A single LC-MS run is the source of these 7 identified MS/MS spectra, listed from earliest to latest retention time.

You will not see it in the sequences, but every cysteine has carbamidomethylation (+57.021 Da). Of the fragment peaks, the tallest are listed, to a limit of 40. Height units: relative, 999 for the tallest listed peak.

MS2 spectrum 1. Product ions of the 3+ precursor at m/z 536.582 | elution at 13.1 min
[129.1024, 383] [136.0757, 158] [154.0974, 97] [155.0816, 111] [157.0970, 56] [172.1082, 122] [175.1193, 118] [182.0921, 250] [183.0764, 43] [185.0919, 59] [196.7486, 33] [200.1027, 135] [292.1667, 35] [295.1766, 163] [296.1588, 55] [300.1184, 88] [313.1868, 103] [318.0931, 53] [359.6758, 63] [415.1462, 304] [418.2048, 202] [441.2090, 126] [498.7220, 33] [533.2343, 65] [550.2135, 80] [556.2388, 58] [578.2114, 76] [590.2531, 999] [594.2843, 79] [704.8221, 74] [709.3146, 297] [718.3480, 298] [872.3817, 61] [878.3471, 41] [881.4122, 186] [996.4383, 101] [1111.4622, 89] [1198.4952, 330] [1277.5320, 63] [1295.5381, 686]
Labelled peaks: y1 at 175.1193, y3 at 418.2048, y4 at 533.2343, y5 at 590.2531, y6 at 718.3480, y6++ at 359.6758, y7 at 881.4122, y7++ at 441.2090, y8 at 996.4383, y8++ at 498.7220, y9 at 1111.4622, y9++ at 556.2388, y10 at 1198.4952, y11 at 1295.5381, y12++ at 704.8221, b2 at 200.1027, b3 at 313.1868, y11-H2O at 1277.5320, b2-H2O at 182.0921, b2-NH3 at 183.0764, b3-H2O at 295.1766, b3-NH3 at 296.1588, b6-H2O at 594.2843, b7-H2O at 709.3146, b8-H2O at 872.3817, a2 at 172.1082, int. PS-CO at 157.0970, int. PS at 185.0919, int. YK at 292.1667, int. PSD at 300.1184, int. SDD at 318.0931, int. PSDD at 415.1462, int. PSDDY at 578.2114, Imm-Y at 136.0757
Putative IDs:
#1 QALPSDDYKGDNER 99%
PTMs: none
Calculated monoisotopic mass: 1606.7223 Da
Explained intensity: 88%
Bonds covered: 11 of 13

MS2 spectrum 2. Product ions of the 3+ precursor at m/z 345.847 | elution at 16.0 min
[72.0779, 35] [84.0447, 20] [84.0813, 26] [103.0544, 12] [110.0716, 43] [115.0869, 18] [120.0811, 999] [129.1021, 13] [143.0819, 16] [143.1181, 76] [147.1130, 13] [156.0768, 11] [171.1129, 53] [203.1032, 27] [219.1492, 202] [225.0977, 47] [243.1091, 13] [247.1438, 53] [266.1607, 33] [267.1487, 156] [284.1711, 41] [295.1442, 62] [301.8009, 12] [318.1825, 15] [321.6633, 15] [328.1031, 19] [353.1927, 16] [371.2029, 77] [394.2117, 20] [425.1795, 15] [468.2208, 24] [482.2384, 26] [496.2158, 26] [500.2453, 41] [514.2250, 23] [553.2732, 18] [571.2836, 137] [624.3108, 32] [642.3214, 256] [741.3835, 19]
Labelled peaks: y1 at 147.1130, y2 at 284.1711, y3 at 371.2029, y4 at 500.2453, y5 at 571.2836, y6 at 642.3214, y6++ at 321.6633, y7 at 741.3835, b2 at 295.1442, b3 at 394.2117, y1-H2O at 129.1021, y2-H2O at 266.1607, y3-H2O at 353.1927, y4-H2O at 482.2384, y5-H2O at 553.2732, y6-H2O at 624.3108, a2 at 267.1487, int. AA-CO at 115.0869, int. AA at 143.0819, int. VA-CO at 143.1181, int. VA at 171.1129, int. FV-CO at 219.1492, int. SH at 225.0977, int. FV at 247.1438, int. FVA at 318.1825, int. AESH at 425.1795, Imm-E-H2O at 84.0447, Imm-K-NH3 at 84.0813, Imm-H at 110.0716, Imm-F at 120.0811
Putative IDs:
#1 FFVAAESHK 99%
PTMs: none
Calculated monoisotopic mass: 1034.5185 Da
Explained intensity: 93%
Bonds covered: 7 of 8

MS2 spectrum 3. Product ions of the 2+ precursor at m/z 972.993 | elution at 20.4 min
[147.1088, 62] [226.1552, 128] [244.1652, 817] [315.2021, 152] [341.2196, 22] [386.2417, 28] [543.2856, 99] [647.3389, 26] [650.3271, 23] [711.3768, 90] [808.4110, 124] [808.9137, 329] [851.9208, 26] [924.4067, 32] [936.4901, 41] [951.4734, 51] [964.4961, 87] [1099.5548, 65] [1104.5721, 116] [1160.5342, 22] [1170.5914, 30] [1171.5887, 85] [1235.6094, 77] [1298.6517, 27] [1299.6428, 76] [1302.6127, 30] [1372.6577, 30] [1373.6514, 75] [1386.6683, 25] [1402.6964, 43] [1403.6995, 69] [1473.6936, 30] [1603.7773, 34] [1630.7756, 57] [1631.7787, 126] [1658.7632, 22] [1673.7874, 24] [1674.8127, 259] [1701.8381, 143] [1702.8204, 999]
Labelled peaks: y2 at 244.1652, y3 at 315.2021, y4 at 386.2417, y7 at 647.3389, y14 at 1402.6964, y16++ at 808.4110, b5 at 543.2856, b7 at 711.3768, b9 at 936.4901, b10 at 1099.5548, b11 at 1170.5914, b12 at 1298.6517, b16 at 1630.7756, b17 at 1701.8381, y2-H2O at 226.1552, y14 isotope at 1403.6995
Putative IDs:
#1 TLDGRPAPQYAQSSSAAPK 99%
PTMs: none
Calculated monoisotopic mass: 1943.9701 Da
Explained intensity: 42%
Bonds covered: 10 of 18

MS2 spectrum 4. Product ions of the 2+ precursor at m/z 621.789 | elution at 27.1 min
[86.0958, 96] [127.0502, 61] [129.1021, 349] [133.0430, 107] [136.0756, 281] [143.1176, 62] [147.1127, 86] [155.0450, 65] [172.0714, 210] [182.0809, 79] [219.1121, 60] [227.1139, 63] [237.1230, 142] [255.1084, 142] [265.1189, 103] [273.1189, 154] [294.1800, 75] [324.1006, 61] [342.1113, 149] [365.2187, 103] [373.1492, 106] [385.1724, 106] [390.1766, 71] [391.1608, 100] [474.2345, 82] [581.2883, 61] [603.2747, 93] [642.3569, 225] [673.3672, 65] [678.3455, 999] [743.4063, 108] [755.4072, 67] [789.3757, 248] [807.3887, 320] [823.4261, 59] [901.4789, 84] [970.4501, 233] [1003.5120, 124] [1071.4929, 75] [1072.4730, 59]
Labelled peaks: y1 at 147.1127, y2 at 294.1800, y3 at 365.2187, y5 at 581.2883, y6 at 678.3455, y7 at 807.3887, y8 at 970.4501, y9 at 1071.4929, b2 at 172.0714, b3 at 273.1189, y1-H2O at 129.1021, y7-H2O at 789.3757, b2-NH3 at 155.0450, b3-H2O at 255.1084, int. AF at 219.1121, int. TY-CO at 237.1230, int. TY at 265.1189, int. PSEA at 385.1724, Imm-Y at 136.0756
Putative IDs:
#1 GNTYEPSEAFK 99%
PTMs: none
Calculated monoisotopic mass: 1241.5564 Da
Explained intensity: 66%
Bonds covered: 8 of 10

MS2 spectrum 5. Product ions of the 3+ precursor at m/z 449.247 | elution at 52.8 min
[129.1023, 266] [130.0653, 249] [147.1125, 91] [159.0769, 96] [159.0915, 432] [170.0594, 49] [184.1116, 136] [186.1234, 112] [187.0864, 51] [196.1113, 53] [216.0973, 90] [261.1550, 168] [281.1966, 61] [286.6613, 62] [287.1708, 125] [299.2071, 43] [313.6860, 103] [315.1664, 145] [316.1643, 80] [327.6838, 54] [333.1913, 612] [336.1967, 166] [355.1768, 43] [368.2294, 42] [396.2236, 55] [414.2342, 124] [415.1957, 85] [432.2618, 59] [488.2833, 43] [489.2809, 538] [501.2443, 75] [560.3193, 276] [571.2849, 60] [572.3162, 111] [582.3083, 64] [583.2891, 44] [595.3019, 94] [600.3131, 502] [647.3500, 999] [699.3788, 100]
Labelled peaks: y1 at 147.1125, y2 at 333.1913, y3 at 432.2618, y4 at 489.2809, y5 at 560.3193, y6 at 647.3500, b2 at 186.1234, b3 at 299.2071, b4 at 414.2342, b5 at 600.3131, b6 at 699.3788, y1-H2O at 129.1023, y2-NH3 at 316.1643, b3-H2O at 281.1966, b4-H2O at 396.2236, b5-H2O at 582.3083, b5-NH3 at 583.2891, a5 at 572.3162, int. SA at 159.0769, int. SAG at 216.0973, int. VSAG at 315.1664, int. LDW at 415.1957, Imm-W at 159.0915
Putative IDs:
#1 GKLDWVSAGVWK 99%
PTMs: none
Calculated monoisotopic mass: 1344.7190 Da
Explained intensity: 76%
Bonds covered: 10 of 11

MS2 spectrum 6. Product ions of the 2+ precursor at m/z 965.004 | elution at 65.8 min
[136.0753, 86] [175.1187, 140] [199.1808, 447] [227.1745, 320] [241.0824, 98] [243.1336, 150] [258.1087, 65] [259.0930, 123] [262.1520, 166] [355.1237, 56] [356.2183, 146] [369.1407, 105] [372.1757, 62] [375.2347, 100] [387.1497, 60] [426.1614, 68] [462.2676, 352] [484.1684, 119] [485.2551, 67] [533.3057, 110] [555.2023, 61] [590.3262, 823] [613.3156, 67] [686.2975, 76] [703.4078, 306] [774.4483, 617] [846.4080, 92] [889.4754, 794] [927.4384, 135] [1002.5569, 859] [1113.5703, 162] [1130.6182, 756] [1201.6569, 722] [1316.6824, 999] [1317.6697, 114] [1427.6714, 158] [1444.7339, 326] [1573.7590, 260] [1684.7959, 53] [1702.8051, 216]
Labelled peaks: y1 at 175.1187, y2 at 262.1520, y3 at 375.2347, y4 at 462.2676, y5 at 533.3057, y6 at 590.3262, y7 at 703.4078, y8 at 774.4483, y9 at 889.4754, y10 at 1002.5569, y11 at 1130.6182, y12 at 1201.6569, y13 at 1316.6824, y14 at 1444.7339, y15 at 1573.7590, y16 at 1702.8051, b2 at 227.1745, b3 at 356.2183, b4 at 485.2551, b5 at 613.3156, b8 at 927.4384, y11-NH3 at 1113.5703, y16-H2O at 1684.7959, a2 at 199.1808, int. EE-H2O at 241.0824, int. LE at 243.1336, int. EQ at 258.1087, int. EE at 259.0930, int. EEQ-H2O at 369.1407, int. LEE at 372.1757, int. EEQ at 387.1497
Putative IDs:
#1 ILEEQDAQLDALGASISR 99%
PTMs: none
Calculated monoisotopic mass: 1927.9851 Da
Explained intensity: 92%
Bonds covered: 16 of 17

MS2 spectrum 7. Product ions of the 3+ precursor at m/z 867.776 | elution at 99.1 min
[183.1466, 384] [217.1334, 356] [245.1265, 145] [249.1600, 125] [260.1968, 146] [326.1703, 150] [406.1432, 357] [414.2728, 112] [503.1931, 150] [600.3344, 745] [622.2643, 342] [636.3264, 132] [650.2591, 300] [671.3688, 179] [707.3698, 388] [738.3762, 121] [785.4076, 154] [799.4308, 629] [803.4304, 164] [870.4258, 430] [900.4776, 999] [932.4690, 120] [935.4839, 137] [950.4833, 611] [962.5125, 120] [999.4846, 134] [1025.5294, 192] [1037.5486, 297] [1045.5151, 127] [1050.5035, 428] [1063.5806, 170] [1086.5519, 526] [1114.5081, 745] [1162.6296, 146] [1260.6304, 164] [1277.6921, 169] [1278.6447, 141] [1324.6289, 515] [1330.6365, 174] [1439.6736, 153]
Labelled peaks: y2 at 260.1968, y5 at 636.3264, y6 at 707.3698, y7 at 870.4258, y8 at 999.4846, y9 at 1114.5081, y11 at 1324.6289, y12 at 1439.6736, b7 at 803.4304, b8 at 950.4833, b9 at 1063.5806, b10 at 1162.6296, b11 at 1277.6921, y8-CH4SO at 935.4839, y9-CH4SO at 1050.5035, b7-H2O at 785.4076, b8-H2O at 932.4690, b11-NH3 at 1260.6304, int. DPI at 326.1703
Putative IDs:
#1 EKGFEVLFLVDPIDEYAM(+15.99)TQLK 99%
PTMs: oxidation on M18
Calculated monoisotopic mass: 2600.3084 Da
Explained intensity: 44%
Bonds covered: 11 of 21

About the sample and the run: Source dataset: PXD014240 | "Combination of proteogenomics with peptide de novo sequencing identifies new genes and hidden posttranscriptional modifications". This sample is of Sordaria macrospora origin. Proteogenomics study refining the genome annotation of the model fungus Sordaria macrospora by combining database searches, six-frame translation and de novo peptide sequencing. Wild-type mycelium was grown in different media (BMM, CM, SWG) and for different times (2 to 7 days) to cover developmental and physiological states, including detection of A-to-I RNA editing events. Recorded for this sample: strain: R19027 (wild type); genotype: wild type; genome: PRJNA391581; material: mycelium; time: 7 days; medium: BMM liquid medium; method: trypsin digestion, pH 8. Digested with trypsin.